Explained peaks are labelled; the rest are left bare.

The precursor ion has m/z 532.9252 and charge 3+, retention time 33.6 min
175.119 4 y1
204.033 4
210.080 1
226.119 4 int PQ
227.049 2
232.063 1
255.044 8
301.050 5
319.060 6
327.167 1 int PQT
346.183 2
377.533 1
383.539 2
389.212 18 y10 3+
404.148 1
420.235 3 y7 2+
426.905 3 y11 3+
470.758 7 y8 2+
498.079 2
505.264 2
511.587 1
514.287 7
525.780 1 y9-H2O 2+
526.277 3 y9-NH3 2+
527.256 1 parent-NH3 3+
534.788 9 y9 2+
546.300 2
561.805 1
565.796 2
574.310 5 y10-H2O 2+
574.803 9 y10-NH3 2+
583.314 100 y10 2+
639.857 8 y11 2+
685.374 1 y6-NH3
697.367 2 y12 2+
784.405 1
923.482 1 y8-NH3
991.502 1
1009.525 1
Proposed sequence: [Carbamyl]-C[Carbamidomethyl]DLPQTHSLGNRR
Estimated probability: 0.90
Alternative assignments: none close
Theoretical neutral mass: 1595.7587 Da
Explained intensity: 77%
Measured neutral mass: 1595.754 Da
Order taken from the database: H7-R12

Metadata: The sample derives from Homo sapiens. The experiment used HCD for fragmentation.